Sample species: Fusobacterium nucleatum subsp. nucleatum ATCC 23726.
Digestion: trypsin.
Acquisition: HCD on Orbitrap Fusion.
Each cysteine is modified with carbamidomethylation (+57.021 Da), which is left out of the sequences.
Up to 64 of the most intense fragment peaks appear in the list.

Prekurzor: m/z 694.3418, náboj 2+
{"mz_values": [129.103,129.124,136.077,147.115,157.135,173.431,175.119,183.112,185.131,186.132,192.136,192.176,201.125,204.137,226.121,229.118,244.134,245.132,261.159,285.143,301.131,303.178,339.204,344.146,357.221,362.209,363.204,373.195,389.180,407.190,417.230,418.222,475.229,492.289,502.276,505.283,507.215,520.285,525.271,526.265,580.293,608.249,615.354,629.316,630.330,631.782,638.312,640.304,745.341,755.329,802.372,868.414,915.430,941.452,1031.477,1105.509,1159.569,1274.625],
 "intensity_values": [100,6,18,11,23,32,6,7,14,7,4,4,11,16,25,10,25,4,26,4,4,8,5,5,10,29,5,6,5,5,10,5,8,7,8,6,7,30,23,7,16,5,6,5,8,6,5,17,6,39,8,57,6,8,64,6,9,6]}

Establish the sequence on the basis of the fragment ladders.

Precursor record: m/z 694.3418 | charge 2+ | neutral mass 1386.669 Da.

y ladder, read from the C-terminal end, beginning with water plus a proton (19.018):
y1 147.115: +128.097 = K
y2 204.137: +57.022 = G
y3 261.159: +57.022 = G
y4 362.209: +101.050 = T
y5 525.271: +163.062 = Y
y6 640.304: +115.033 = D
y7 755.329: +115.025 = D
y8 868.414: +113.085 = L/I
y9 1031.477: +163.063 = Y
y10 1159.569: +128.092 = K
Subtracting the last y ion from MH+: 228.11 = tentatively D + L/I, or E + V, or M + P, order unknown

b ions, from the N-terminus, starting at a proton (1.007):
b2 229.118: +228.111 = tentatively D + L/I, or E + V, or M + P, order unknown
b3 357.221: +128.103 = K
b4 520.285: +163.064 = Y

These singly charged ions give only part of the sequence: [228.111 Da]KYLDDYTGGK. Read L as L or I.

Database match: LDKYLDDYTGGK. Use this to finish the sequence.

228.111 = LD (calculated 228.111)
Calculated mass 1386.667 Da; observed 1386.669 Da.

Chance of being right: 99%
Marked peaks: 129.103 is y1-H2O; 136.077 is imm. Y; 147.115 is y1; 201.125 is a2; 204.137 is y2; 229.118 is b2; 244.134 is y3-NH3; 261.159 is y3; 339.204 is b3-H2O; 344.146 is int(LDD); 357.221 is b3; 362.209 is y4; 492.289 is a4; 502.276 is b4-H2O; 507.215 is int(YLDD); 520.285 is b4; 525.271 is y5; 580.293 is y10++; 615.354 is b5-H2O; 640.304 is y6; 755.329 is y7; 868.414 is y8; 1031.477 is y9; 1159.569 is y10; 1274.625 is y11